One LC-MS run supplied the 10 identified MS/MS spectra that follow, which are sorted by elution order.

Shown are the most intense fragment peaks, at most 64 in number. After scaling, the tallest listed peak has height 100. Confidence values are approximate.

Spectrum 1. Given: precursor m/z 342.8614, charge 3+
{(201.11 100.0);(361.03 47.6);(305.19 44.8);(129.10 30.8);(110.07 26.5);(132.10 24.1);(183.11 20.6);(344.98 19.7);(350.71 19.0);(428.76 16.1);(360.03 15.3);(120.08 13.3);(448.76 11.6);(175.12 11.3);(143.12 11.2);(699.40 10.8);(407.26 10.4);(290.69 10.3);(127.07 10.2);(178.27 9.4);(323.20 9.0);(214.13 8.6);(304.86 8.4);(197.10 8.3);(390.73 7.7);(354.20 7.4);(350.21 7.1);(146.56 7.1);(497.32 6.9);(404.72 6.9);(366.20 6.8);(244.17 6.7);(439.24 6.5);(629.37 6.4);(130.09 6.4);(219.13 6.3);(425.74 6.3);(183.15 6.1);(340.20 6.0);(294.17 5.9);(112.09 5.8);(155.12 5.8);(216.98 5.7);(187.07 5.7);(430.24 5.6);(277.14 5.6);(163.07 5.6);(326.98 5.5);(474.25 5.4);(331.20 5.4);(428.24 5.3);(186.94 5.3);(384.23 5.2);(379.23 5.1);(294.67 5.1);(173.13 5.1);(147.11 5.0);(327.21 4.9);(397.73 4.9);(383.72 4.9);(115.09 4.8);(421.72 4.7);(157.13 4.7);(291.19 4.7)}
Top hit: HRKVGETSL [fairly high, 90%]
Explained peaks: y1 (132.10), y2 (219.13), b2 (294.17), b6(2+) (354.20), b7(2+) (404.72), b2-NH3 (277.14), b8-H2O(2+) (439.24), immonium H (110.07), immonium R-NH3 (112.09)

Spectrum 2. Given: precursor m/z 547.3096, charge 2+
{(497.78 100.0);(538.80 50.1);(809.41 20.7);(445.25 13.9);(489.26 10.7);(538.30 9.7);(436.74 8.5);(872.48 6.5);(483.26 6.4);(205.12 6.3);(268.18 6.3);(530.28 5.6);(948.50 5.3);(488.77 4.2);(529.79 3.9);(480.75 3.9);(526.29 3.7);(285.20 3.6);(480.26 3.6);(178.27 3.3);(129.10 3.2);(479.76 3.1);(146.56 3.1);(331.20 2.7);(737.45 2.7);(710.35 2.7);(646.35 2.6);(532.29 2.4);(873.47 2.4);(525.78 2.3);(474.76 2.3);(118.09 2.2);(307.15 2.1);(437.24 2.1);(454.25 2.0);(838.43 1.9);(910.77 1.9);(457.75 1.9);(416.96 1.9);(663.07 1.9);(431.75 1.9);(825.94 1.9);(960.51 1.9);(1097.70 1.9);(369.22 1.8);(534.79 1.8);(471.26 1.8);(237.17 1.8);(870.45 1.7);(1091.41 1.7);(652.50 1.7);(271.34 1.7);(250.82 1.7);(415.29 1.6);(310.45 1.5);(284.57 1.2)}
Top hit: KRYGRVESV [high, 99%]
Explained peaks: y1 (118.09), y2 (205.12), y6 (646.35), y7 (809.41), y8(2+) (483.26), b2 (285.20), b5(2+) (331.20), b7(2+) (445.25), b8(2+) (488.77), y8-NH3 (948.50), b2-NH3 (268.18), b7-NH3 (872.48), b7-NH3(2+) (436.74), b8-H2O(2+) (479.76), b8-NH3(2+) (480.26), prec-H2O(2+) (538.30), prec-NH3(2+) (538.80)

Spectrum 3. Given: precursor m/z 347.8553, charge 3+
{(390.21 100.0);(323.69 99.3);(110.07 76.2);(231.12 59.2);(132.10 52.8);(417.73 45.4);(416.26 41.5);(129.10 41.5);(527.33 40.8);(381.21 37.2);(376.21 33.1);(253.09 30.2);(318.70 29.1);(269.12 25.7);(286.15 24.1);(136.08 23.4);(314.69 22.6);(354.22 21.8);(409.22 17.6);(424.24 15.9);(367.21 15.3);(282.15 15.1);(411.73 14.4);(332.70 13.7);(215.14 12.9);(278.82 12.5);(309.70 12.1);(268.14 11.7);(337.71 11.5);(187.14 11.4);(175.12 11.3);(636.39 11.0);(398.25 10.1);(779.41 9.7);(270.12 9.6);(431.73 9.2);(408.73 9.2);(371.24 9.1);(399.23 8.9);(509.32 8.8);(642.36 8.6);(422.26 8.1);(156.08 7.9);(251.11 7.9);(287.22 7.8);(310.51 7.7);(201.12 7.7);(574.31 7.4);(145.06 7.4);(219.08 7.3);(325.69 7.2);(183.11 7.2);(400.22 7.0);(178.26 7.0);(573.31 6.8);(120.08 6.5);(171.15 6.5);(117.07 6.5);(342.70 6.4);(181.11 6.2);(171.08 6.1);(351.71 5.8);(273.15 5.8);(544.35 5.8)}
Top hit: ERLKHDML [high, 99%]
Explained peaks: y1 (132.10), b2 (286.15), b3 (399.23), b4 (527.33), b5(2+) (332.70), b6(2+) (390.21), b2-H2O (268.14), b2-NH3 (269.12), b4-H2O (509.32), b5-H2O(2+) (323.69), b6-H2O(2+) (381.21), a3 (371.24), HD internal (253.09), immonium H (110.07)

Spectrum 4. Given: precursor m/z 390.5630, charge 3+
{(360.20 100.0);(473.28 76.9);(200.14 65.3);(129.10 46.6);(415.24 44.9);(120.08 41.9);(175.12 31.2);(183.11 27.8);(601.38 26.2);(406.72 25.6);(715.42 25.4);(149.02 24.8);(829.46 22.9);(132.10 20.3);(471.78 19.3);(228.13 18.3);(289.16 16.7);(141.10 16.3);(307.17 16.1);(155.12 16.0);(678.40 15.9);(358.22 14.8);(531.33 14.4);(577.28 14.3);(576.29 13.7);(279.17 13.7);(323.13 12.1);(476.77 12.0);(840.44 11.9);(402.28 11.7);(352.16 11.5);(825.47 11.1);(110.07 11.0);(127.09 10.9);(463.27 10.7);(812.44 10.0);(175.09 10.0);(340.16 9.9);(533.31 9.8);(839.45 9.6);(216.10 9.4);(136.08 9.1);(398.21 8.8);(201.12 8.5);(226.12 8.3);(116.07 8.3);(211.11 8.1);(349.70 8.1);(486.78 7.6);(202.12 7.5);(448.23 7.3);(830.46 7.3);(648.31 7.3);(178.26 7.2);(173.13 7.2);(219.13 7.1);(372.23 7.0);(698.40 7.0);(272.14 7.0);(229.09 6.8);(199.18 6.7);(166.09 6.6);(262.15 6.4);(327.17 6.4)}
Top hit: NLINNKIANR [high, 99%]
Explained peaks: y1 (175.12), y2 (289.16), y3 (360.20), y4 (473.28), y5 (601.38), y6 (715.42), y6(2+) (358.22), y7 (829.46), y7(2+) (415.24), y8(2+) (471.78), b2 (228.13), y2-NH3 (272.14), y6-NH3 (698.40), y6-NH3(2+) (349.70), y7-NH3 (812.44), y7-NH3(2+) (406.72), b2-NH3 (211.11), a2 (200.14), NN internal (229.09)

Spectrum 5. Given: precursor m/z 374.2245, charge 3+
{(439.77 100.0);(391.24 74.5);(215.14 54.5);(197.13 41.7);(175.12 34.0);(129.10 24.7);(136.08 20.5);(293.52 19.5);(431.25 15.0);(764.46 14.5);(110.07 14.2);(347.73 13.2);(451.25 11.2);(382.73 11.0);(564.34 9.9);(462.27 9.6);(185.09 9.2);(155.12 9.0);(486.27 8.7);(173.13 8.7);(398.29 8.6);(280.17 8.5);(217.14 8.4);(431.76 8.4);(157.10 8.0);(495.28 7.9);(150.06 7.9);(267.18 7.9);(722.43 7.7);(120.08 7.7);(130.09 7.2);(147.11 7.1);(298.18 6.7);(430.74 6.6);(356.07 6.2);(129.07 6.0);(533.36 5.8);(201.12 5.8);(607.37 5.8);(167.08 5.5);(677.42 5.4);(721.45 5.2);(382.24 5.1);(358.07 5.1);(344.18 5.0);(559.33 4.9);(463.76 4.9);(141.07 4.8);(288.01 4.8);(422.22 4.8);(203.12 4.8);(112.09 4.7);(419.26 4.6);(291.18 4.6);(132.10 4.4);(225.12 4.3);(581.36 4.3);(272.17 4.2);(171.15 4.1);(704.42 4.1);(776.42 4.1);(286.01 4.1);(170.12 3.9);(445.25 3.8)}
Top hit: ELPSLIHRR [high, 99%]
Explained peaks: y1 (175.12), y4 (581.36), y4(2+) (291.18), y5(2+) (347.73), y6(2+) (391.24), y7(2+) (439.77), y7(3+) (293.52), y3-NH3 (451.25), y4-NH3 (564.34), y5-NH3 (677.42), y6-NH3 (764.46), y6-H2O(2+) (382.24), b2-H2O (225.12), a2 (215.14), PS-CO internal (157.10), PS-H2O internal (167.08), SL-CO internal (173.13), PS internal (185.09), SL internal (201.12), LPS-H2O internal (280.17), LPS internal (298.18), PSLIHR internal (704.42), immonium H (110.07), immonium R-NH3 (112.09)

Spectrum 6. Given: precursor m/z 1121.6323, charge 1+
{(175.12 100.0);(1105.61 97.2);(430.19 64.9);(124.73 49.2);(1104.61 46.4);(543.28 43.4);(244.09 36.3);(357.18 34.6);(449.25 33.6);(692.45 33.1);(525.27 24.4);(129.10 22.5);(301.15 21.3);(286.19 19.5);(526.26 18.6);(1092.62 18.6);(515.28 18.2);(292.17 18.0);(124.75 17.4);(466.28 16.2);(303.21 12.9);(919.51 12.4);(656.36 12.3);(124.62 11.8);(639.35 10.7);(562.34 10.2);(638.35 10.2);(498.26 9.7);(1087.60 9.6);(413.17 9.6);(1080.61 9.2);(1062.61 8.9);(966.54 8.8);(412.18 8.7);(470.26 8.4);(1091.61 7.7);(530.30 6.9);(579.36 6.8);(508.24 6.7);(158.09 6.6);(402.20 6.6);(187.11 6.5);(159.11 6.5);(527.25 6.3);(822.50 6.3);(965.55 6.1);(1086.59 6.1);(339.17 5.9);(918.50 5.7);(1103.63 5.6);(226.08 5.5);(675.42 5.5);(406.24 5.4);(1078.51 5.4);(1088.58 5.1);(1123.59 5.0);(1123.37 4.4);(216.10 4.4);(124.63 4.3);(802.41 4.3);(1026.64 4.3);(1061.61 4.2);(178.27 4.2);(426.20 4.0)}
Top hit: SVNELIYKR [high, 99%]
Explained peaks: y1 (175.12), y2 (303.21), y3 (466.28), y4 (579.36), y5 (692.45), b2 (187.11), b3 (301.15), b4 (430.19), b5 (543.28), b6 (656.36), y4-NH3 (562.34), y5-NH3 (675.42), y7-NH3 (918.50), b4-H2O (412.18), b4-NH3 (413.17), b5-H2O (525.27), b6-H2O (638.35), a2 (159.11), a4 (402.20), a5 (515.28), prec-H2O (1103.63), prec-NH3 (1104.61), NE-CO internal (216.10), NE-H2O internal (226.08), NE internal (244.09), YK internal (292.17), NEL-H2O internal (339.17), NEL internal (357.18), NELI internal (470.26)

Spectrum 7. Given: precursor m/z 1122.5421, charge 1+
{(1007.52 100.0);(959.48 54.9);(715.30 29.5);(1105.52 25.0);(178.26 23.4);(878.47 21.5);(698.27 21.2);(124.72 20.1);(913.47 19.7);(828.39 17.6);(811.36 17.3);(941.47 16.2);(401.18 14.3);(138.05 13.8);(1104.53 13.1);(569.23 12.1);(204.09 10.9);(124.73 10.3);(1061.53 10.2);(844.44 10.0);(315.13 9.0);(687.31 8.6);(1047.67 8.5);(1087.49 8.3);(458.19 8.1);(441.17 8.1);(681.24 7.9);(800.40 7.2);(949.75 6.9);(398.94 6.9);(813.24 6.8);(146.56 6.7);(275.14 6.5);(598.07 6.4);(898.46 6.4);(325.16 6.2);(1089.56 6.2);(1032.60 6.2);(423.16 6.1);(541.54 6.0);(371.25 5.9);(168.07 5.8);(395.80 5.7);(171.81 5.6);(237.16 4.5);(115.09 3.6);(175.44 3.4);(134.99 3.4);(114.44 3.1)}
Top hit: DERGQELIY [high, 99%]
Explained peaks: y7 (878.47), y8 (1007.52), b3 (401.18), b4 (458.19), b6 (715.30), b7 (828.39), b8 (941.47), b4-NH3 (441.17), b5-NH3 (569.23), b6-NH3 (698.27), b7-NH3 (811.36), a8 (913.47), prec-H2O (1104.53), prec-NH3 (1105.52), GQE internal (315.13)

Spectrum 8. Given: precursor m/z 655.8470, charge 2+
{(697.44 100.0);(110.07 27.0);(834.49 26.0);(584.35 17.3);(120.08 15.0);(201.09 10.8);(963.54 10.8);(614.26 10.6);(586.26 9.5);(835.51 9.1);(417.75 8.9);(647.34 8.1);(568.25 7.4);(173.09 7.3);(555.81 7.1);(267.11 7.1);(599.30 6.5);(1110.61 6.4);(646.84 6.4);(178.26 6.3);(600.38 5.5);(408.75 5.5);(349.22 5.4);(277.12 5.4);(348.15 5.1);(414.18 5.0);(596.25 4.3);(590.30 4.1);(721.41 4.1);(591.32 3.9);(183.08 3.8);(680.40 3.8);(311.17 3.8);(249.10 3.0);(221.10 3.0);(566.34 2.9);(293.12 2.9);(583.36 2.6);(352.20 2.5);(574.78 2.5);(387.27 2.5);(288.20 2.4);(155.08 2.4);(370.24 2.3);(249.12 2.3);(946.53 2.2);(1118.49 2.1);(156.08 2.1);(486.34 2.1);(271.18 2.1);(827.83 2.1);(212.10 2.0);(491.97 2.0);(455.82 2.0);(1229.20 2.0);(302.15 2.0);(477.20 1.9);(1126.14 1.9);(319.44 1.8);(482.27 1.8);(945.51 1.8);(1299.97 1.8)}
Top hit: EAFEHPNVVRL [high, 99%]
Explained peaks: y2 (288.20), y3 (387.27), y4 (486.34), y5 (600.38), y6 (697.44), y6(2+) (349.22), y7 (834.49), y7(2+) (417.75), y8 (963.54), y8(2+) (482.27), y9 (1110.61), y9(2+) (555.81), y10(2+) (591.32), b2 (201.09), b3 (348.15), b4 (477.20), b5 (614.26), b10(2+) (590.30), y2-NH3 (271.18), y3-NH3 (370.24), y5-NH3 (583.36), y6-NH3 (680.40), y8-H2O (945.51), b2-H2O (183.08), b5-H2O (596.25), a2 (173.09), a5 (586.26), prec-H2O(2+) (646.84), prec-NH3(2+) (647.34), PN internal (212.10), EH-H2O internal (249.10), FE-CO internal (249.12), EH internal (267.11), FE internal (277.12), PNV internal (311.17), FEH internal (414.18), PNVVR internal (566.34), immonium H (110.07), immonium F (120.08)

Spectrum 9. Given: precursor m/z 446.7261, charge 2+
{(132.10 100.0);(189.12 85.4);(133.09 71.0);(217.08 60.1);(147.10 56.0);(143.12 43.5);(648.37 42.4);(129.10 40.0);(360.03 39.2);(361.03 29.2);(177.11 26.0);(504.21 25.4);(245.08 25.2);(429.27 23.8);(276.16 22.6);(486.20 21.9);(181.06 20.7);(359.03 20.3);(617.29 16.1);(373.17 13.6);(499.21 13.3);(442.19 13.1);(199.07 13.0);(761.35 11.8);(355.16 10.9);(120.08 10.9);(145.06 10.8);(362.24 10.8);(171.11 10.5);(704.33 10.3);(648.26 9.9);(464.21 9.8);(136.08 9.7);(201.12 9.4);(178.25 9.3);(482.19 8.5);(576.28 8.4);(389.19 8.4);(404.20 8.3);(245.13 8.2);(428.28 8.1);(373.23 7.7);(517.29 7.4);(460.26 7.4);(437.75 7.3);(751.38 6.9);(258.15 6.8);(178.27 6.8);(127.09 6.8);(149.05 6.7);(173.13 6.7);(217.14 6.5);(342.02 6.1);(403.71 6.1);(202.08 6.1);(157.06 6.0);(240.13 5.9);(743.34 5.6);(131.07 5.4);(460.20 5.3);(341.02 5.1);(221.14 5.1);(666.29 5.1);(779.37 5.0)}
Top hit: DEKMLSGL [high, 98%]
Explained peaks: y1 (132.10), y2 (189.12), y3 (276.16), y6 (648.37), b2 (245.08), b3 (373.17), b4 (504.21), b5 (617.29), b6 (704.33), b7 (761.35), y2-H2O (171.11), y3-H2O (258.15), b3-H2O (355.16), b7-H2O (743.34), a2 (217.08), SG internal (145.06), LS-CO internal (173.13), LS internal (201.12), ML-CO internal (217.14), ML internal (245.13), KML internal (373.23), EKM internal (389.19), KMLS internal (460.26)

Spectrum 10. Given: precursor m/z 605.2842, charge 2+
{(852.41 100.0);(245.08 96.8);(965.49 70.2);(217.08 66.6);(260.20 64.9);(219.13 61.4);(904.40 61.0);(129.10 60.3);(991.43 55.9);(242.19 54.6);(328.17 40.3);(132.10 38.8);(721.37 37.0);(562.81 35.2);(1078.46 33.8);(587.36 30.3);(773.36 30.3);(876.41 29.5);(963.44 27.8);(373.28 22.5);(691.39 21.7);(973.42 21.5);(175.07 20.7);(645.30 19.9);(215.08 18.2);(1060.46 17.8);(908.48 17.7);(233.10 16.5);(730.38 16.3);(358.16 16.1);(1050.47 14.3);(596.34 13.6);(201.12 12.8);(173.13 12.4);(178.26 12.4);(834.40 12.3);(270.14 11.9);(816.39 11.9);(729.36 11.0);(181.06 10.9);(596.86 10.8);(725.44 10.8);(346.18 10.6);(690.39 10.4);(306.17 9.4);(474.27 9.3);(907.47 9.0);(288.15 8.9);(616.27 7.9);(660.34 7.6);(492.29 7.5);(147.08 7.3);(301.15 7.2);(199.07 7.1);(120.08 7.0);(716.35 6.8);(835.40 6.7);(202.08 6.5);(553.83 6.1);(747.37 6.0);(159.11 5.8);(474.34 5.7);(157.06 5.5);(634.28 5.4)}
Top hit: DEIMRAGMSSL [high, 99%]
Explained peaks: y1 (132.10), y2 (219.13), y3 (306.17), y7 (721.37), y8 (852.41), y9 (965.49), b2 (245.08), b3 (358.16), b5 (645.30), b6 (716.35), b7 (773.36), b8 (904.40), b9 (991.43), b10 (1078.46), y2-H2O (201.12), y3-H2O (288.15), y8-H2O (834.40), b9-H2O (973.42), b10-H2O (1060.46), a2 (217.08), a8 (876.41), a9 (963.44), a10 (1050.47), SS-CO internal (147.08), SS-H2O internal (157.06), SS internal (175.07)

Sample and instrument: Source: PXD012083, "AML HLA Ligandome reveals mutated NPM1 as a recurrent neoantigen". This one is from Homo sapiens. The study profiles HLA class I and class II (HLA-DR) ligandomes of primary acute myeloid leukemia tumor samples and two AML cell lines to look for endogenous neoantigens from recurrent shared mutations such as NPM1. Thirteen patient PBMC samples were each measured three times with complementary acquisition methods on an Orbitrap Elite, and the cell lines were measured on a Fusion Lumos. The sample: clinical group: acute myeloid leukemia; extract: HLA-bound peptides (immunoprecipitation). The workflow contained no protease digestion step. The data were collected using HCD fragmentation.